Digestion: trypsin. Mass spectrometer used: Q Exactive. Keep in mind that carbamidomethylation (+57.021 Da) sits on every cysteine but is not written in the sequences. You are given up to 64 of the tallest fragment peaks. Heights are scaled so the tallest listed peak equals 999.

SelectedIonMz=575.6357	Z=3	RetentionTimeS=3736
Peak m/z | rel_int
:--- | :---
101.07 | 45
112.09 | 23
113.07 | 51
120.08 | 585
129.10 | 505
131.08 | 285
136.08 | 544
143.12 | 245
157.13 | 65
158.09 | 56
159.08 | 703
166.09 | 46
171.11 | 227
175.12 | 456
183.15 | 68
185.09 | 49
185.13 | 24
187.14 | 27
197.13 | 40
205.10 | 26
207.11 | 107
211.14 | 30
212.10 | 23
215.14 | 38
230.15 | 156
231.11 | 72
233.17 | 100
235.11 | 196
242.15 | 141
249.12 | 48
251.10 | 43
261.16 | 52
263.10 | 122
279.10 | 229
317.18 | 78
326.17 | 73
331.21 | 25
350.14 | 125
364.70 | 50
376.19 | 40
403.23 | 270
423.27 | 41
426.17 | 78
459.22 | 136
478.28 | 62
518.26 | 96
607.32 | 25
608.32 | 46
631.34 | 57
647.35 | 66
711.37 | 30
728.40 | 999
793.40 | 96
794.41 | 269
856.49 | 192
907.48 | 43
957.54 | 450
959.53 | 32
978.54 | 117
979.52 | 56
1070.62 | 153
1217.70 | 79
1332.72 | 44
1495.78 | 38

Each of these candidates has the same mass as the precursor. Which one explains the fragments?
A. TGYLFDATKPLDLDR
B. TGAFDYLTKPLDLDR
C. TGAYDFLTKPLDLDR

C, sequence TGAYDFLTKPLDLDR. The counts of b and y ions that match are 9 for A, 11 for B and 13 for C.

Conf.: high
Assigned peaks: 112.09: immonium R-NH3, 120.08: immonium F, 131.08: a2, 136.08: immonium Y, 158.09: y1-NH3, 159.08: b2, 175.12: y1, 183.15: internal-PL-CO, 187.14: internal-LT-CO, 197.13: internal-LT-H2O, 207.11: internal-AY-CO, 211.14: internal-PL, 212.10: b3-H2O, 215.14: internal-LT, 230.15: internal-TK, 233.17: internal-FL-CO, 235.11: internal-AY, 251.10: internal-YD-CO, 261.16: internal-FL, 263.10: internal-DF, 279.10: internal-YD, 326.17: internal-PLD, 350.14: internal-AYD, 364.70: y6++, 376.19: internal-DFL, 403.23: y3, 426.17: internal-YDF, 518.26: y4, 631.34: y5, 711.37: y6-NH3, 728.40: y6, 856.49: y7, 957.54: y8, 1070.62: y9, 1217.70: y10, 1332.72: y11, 1495.78: y12
Looks chimeric with: AVAIWEFGVR/2 at m/z 574.32, with 171.11: b2, 242.15: b3, 331.21: y3, 478.28: y4, 607.32: y5, 793.40: y6